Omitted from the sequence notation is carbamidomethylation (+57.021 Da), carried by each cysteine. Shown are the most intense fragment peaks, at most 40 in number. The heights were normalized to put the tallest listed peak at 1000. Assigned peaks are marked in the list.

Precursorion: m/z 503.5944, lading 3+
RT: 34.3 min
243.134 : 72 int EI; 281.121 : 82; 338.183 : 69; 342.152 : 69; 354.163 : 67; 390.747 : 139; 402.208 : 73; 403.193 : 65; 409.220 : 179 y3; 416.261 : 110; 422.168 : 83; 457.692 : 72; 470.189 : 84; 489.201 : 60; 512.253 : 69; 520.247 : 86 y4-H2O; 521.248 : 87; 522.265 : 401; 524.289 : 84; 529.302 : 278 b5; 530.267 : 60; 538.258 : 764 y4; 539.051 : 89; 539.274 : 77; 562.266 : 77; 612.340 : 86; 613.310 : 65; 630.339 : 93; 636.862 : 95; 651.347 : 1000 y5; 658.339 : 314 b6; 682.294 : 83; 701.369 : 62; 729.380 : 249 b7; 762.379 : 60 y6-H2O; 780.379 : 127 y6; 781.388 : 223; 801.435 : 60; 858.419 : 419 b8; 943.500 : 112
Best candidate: KLSAEEAEIEYAR
How sure: 99%
Other candidates: none close
Formula: C65H105N17O24
Observed mass: 1507.761 Da

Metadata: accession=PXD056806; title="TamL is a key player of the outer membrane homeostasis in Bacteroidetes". This sample is of Flavobacterium johnsoniae origin. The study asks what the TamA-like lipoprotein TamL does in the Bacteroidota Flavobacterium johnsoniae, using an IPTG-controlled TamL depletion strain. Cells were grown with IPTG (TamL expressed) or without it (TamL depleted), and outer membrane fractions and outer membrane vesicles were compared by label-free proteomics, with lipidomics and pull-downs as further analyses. Sample conditions: medium: CYE medium. Enzyme: trypsin. Measurements were performed with timsTOF Pro as the instrument.